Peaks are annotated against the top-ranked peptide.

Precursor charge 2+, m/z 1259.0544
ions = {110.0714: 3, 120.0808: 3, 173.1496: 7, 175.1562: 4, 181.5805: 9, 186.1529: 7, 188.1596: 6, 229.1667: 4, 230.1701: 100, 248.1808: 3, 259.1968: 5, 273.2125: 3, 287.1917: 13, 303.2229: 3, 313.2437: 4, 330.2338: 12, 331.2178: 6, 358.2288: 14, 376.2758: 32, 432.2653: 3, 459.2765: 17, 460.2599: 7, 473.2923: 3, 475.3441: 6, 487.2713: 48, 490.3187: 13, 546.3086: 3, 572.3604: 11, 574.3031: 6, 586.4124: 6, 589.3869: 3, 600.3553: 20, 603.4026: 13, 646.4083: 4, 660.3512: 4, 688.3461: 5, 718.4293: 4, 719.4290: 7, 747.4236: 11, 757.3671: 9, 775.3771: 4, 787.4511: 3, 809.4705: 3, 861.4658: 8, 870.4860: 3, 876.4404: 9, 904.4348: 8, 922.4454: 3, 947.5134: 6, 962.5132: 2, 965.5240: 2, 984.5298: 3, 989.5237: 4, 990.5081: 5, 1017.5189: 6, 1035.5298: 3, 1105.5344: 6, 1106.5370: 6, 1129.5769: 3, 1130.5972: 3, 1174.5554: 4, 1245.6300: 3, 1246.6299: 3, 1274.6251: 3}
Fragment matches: whole tag = 230.1701, b_3 = 487.2713, y_1 = 376.2758, b_4 = 600.3553, a_3 = 459.2765, b_2 = 358.2288, y_2 = 490.3187, b_1 = 287.1917, y_3 = 603.4026, a_2 = 330.2338, b_5 = 747.4236, a_4 = 572.3604, b_6 = 861.4658, a_5 = 719.4290, b_8 isotope = 1106.5370, b_8 = 1105.5344, y_8-98^2 = 574.3031, b_7 = 990.5081, a_1 = 259.1968, y_4 = 718.4293, b_9-98 = 1174.5554, y_2-17 = 473.2923, imm F = 120.0808, y_5-98 = 787.4511, a_7 = 962.5132
Candidate: (+229.16)-GAELFNEDS(+79.97)VNM(+15.99)S(+79.97)DINK(+229.16)
Est. probability: 99%
PTMs: a TMT 6/10/11-plex tag on the N-terminus, phosphorylation on S9, oxidation on M12, phosphorylation on S13 and a TMT 6/10/11-plex tag on K17
Formula: C94[13C]8H165N23[15N]2O42P2S
Calculated mass: 2516.0949 Da
Precursor error: -0.3 ppm
Backbone bonds with an ion: 12 of 16
Source protein: Translation initiation factor eIF2B subunit epsilon (PF3D7_1213900, A0A144A0U7)
Taxon: Plasmodium falciparum
Neutral mass: 2516.094 Da

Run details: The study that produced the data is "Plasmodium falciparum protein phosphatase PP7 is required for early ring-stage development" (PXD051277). The sample comes from Plasmodium falciparum 3D7. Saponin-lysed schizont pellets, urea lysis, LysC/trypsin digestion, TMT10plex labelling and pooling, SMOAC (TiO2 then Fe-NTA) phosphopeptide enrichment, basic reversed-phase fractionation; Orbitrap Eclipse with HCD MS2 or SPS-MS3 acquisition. The sample: strain: 3D7 DiCre PP7-HA:loxP; material: schizonts (saponin-lysed parasite pellet); medium: RPMI 1640 with Albumax II in human erythrocytes; extract: SMOAC phosphopeptide enrichment, basic reversed-phase fractionation; tmt channels: vehicle (DMSO) vs rapamycin-induced PP7 disruption, 5 each; fraction: fraction 4. Digestion: trypsin. The fragmentation method was HCD, and the measurements were made on Orbitrap Eclipse.